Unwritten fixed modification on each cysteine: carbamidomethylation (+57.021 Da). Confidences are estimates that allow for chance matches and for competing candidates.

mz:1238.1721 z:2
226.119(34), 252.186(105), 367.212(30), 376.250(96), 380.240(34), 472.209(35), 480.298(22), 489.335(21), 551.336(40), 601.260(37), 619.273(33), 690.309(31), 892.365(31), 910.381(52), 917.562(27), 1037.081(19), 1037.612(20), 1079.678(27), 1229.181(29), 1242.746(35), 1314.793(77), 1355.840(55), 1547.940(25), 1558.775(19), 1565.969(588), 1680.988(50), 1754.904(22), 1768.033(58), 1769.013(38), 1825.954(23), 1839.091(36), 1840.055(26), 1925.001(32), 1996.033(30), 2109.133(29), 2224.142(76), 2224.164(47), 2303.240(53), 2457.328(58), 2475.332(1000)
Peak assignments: parent at 2475.332 | y14 at 1565.969 | y2 at 252.186 | y16 at 1768.033 | y12 at 1355.840 | y21 at 2303.240 | b9 at 910.381 | y15 at 1680.988 | b21 at 2224.164 | y5 at 551.336 | y17 at 1839.091 | y11 at 1242.746 | b5-H2O at 472.209 | b6-H2O at 619.273 | b18 at 1925.001 | b7-H2O at 690.309 | b9-H2O at 892.365 | y3 at 367.212 | b19 at 1996.033 | parent-H2O^2 at 1229.181 | b20 at 2109.133 | y10 at 1079.678 | y9 at 917.562 | y14-H2O at 1547.940 | b17 at 1825.954 | b16 at 1754.904 | y4 at 480.298 | y19^2 at 1037.081 | b14 at 1558.775
Proposed peptide: TATESFASDPILYR(+6)PVAVALDTK(+4) (99%)
Modifications: a heavy SILAC label on R14 and a SILAC label on K23
Error: -0.2 ppm
Share of listed intensity explained: 83%
Cleavages seen: 16 of 22
Taxon: Homo sapiens
Order not fixed by the main ion series: T1-A2, T3-E4, S5-F6, P10-I11, P15-V16, T22-K23

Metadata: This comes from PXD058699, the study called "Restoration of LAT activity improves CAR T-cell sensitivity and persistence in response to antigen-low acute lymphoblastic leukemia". Organism of origin: Homo sapiens. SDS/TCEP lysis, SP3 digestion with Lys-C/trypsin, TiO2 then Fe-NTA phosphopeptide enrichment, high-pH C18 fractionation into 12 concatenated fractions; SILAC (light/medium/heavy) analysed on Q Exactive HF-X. Cleaved with trypsin. Spectra from Q Exactive HF-X. Peaks come from MaxQuant's processed lists, in which most multiply charged fragments are given as 1+.